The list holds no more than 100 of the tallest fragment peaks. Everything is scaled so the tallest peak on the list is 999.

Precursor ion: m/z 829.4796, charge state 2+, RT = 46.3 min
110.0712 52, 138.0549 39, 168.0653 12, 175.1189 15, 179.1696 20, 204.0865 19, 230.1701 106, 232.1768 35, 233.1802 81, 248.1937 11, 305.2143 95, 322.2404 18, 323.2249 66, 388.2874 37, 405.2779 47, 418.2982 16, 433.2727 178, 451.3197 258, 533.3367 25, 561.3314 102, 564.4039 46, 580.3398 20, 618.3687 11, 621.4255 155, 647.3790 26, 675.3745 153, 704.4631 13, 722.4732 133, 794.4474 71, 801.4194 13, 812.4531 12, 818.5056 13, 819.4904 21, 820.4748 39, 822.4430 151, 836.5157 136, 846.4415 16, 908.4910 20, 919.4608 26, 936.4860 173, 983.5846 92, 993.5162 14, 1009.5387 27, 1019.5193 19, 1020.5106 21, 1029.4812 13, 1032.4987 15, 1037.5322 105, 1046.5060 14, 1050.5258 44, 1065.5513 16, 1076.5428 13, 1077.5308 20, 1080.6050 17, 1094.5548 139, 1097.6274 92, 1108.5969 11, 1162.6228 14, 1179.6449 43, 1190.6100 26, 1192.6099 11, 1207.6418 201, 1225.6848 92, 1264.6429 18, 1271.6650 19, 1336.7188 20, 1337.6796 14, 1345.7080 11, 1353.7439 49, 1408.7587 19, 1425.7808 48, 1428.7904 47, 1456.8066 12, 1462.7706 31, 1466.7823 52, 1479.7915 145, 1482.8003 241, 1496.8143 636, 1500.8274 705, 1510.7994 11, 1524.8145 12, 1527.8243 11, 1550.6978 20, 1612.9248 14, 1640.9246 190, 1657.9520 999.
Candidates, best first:
1. [TMTpro]-QQNFNTGIK[TMTpro]	99%
Modified residues: a TMTpro tag on the N-terminus and a TMTpro tag on K9 | Theoretical neutral mass: 1656.9444 Da | Precursor mass error: +0.1 ppm | Intensity explained: 55% | Cleavages seen: 8 of 8 | Observed mass: 1656.945 Da
Explained peaks: 305.2143 is whole tag; 405.2779 is a1+; 433.2727 is b1+; 451.3197 is y1+; 533.3367 is a2+; 561.3314 is b2+; 564.4039 is y2+; 621.4255 is y3+; 647.3790 is a3+; 675.3745 is b3+; 704.4631 is y4-H2O+; 722.4732 is y4+; 794.4474 is a4+; 818.5056 is y5-H2O+; 819.4904 is y5-NH3+; 820.4748 is p-H2O++; 822.4430 is b4+; 836.5157 is y5+; 908.4910 is a5+; 919.4608 is b5-NH3+; 936.4860 is b5+; 983.5846 is y6+; 1009.5387 is a6+; 1019.5193 is b6-H2O+; 1020.5106 is b6-NH3+; 1037.5322 is b6+; 1076.5428 is b7-H2O+; 1077.5308 is b7-NH3+; 1080.6050 is y7-NH3+; 1094.5548 is b7+; 1097.6274 is y7+; 1179.6449 is a8+; 1190.6100 is b8-NH3+; 1207.6418 is b8+; 1225.6848 is y8+; 1657.9520 is p+

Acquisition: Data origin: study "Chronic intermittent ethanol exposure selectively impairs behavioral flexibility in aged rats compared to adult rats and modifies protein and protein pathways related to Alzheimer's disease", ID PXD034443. The sample analysed here came from Rattus norvegicus. Sample conditions: material: hippocampus; time: aged (70 weeks old at start); tmt mix: ethanol gavage and water gavage rats; fraction: 10. The digest was prepared with trypsin. The mass spectrometer used for acquisition was Q Exactive HF.